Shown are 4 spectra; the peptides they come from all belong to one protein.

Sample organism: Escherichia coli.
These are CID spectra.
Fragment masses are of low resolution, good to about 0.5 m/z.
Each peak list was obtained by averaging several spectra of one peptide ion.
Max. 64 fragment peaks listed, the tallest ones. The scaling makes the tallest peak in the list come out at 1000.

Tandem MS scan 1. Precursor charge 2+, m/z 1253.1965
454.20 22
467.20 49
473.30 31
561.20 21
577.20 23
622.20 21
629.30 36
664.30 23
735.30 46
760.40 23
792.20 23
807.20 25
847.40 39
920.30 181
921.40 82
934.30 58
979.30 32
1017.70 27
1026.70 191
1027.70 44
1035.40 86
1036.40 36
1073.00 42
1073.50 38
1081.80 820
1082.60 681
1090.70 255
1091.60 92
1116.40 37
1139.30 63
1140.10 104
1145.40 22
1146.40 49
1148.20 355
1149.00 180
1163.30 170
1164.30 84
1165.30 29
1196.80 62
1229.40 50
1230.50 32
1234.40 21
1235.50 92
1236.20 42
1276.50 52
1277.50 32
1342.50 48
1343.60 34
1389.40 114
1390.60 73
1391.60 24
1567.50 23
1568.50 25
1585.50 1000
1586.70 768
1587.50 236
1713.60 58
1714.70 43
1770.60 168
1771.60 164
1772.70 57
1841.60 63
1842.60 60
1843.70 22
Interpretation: LPDQPLAGKPVLIQTSSMGVIGGAR (prob. 0.99)
Labelled peaks:
y_10 934.30
y_11 +T 1035.40
y_12 +Q 1163.30
y_13 +I 1276.50
y_14 +L 1389.40
y_16 +PV 1585.50
y_17 +K 1713.60
y_18 +G 1770.60
y_19 +A 1841.60
y_21 2+ +PL 1026.70
y_22 2+ +Q 1090.70
y_23 2+ +D 1148.20
b_8 792.20
b_9 +K 920.30
b_11 +PV 1116.40
b_12 +L 1229.40
b_13 +I 1342.50
y_12-H2O 1145.40
y_16-H2O 1567.50
y_16-NH3 1568.50
y_11 isotope 1036.40
y_12 isotope 1164.30
b_12 isotope 1230.50
y_13 isotope 1277.50
b_13 isotope 1343.60
y_14 isotope 1390.60
y_16 isotope 1586.70
y_17 isotope 1714.70
y_18 isotope 1771.60
y_19 isotope 1842.60

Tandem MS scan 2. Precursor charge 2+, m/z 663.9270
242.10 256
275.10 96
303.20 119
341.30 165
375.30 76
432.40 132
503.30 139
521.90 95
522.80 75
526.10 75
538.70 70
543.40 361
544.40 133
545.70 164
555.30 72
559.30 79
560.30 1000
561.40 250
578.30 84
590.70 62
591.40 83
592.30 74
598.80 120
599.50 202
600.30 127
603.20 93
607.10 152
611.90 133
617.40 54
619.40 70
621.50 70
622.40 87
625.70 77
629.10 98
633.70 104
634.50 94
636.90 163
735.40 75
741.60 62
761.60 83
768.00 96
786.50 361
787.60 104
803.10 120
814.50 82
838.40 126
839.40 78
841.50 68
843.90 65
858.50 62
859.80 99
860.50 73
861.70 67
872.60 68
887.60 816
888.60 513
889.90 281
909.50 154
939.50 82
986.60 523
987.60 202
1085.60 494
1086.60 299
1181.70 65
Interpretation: LQVVTLLGSLRK (prob. 0.99)
Labelled peaks:
y_2 +RK 303.20
y_4 +SL 503.30
y_5 +G 560.30
y_7 +LL 786.50
y_8 +T 887.60
y_9 +V 986.60
y_10 +V 1085.60
y_10 2+ 543.40
b_2 +LQ 242.10
b_3 +V 341.30
y_5 isotope 561.40
y_7 isotope 787.60
y_8 isotope 888.60
y_9 isotope 987.60
y_10 isotope 1086.60

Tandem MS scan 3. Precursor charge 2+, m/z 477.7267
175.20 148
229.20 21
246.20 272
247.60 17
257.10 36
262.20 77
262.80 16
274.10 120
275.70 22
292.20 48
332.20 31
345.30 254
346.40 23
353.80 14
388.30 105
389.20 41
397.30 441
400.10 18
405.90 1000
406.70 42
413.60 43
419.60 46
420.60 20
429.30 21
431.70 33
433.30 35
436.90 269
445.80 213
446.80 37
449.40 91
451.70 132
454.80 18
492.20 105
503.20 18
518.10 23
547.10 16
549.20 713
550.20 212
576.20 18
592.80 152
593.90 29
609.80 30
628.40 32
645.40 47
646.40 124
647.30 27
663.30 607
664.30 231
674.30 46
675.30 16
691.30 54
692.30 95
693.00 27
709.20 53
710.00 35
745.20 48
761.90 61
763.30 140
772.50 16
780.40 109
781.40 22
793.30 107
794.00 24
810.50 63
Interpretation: GSFNGM[Oxidation]VAR (prob. 0.99)
Labelled peaks:
y_1 +R 175.20
y_2 +A 246.20
y_3 +V 345.30
y_4 +M[Oxidation] 492.20
y_5 +G 549.20
y_6 +N 663.30
y_7 +F 810.50
y_7 2+ 405.90
y_8 2+ +S 449.40
b_3 +GSF 292.20
b_7 709.20
b_8 +A 780.40
y_2-NH3 229.20
y_6-H2O 645.40
y_6-NH3 646.40
b_3-H2O 274.10
b_4-H2O 388.30
b_7-H2O 691.30
b_7-NH3 692.30
b_8-NH3 763.30
y_5 isotope 550.20
y_6-NH3 isotope 647.30
y_6 isotope 664.30
b_8 isotope 781.40

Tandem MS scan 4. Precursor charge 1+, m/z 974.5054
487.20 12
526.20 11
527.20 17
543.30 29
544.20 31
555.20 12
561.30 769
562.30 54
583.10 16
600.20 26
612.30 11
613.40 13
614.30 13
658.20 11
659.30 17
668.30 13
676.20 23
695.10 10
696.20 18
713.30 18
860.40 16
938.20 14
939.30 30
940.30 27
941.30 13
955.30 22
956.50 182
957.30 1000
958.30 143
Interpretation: NAIDWLSR (prob. 0.99)
Labelled peaks:
y_4 561.30
y_5 +D 676.20
b_5 600.20
parent-H2O 956.50
y_4 isotope 562.30

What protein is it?
Quinone reductase (chrR, P0AGE6).

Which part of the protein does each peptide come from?
LQVVTLLGSLRK (5-16), GSFNGMVAR (17-25), NAIDWLSR (93-100), LPDQPLAGKPVLIQTSSMGVIGGAR (101-125).

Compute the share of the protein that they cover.
Out of 188 residues, 54; that is 29%.